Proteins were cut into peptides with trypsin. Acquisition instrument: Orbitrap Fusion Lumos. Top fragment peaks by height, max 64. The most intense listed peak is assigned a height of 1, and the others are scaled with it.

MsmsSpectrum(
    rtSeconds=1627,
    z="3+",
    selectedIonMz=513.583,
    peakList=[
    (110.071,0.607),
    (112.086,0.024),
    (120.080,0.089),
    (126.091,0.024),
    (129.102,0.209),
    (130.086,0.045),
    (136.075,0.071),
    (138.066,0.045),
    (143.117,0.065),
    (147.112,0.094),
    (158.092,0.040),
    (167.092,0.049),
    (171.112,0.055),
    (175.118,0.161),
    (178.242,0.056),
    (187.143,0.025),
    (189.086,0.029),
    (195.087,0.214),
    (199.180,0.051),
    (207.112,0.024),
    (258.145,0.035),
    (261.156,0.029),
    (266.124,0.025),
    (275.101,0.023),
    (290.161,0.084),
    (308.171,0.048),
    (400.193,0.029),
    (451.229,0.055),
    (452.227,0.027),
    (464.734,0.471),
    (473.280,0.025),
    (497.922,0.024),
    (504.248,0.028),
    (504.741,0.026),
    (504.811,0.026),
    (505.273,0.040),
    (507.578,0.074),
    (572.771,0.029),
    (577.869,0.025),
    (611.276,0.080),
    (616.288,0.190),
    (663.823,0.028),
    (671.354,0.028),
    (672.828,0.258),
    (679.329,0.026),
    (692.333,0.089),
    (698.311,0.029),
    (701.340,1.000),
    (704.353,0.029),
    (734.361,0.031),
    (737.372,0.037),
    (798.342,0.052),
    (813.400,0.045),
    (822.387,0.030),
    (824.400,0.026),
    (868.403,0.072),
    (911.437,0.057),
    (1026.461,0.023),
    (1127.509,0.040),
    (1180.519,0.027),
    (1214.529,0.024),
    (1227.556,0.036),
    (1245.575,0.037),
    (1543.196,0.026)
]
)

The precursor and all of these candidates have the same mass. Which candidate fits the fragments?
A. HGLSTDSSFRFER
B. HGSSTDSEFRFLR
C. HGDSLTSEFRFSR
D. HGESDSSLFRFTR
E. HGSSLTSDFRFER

Selected: A, HGLSTDSSFRFER.

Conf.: high, 99%
Fragment assignments:
701.340,y12++
110.071,Imm-H
464.734,y7++
672.828,y11++
195.087,b2
616.288,y10++
175.118,y1
120.080,Imm-F
692.333,y12-H2O++
290.161,b3-H2O
611.276,b6
507.578,precursor-H2O+++
143.117,internal-GL-CO
911.437,y7-NH3
451.229,y3
171.112,internal-GL
167.092,a2
308.171,b3
158.092,y1-NH3
1127.509,y9-NH3
737.372,y5-NH3
258.145,internal-GLS
189.086,internal-ST
698.311,b7
572.771,y9++
663.823,y11-H2O++
824.400,y6-NH3
112.086,Imm-R-NH3
1026.461,y8-NH3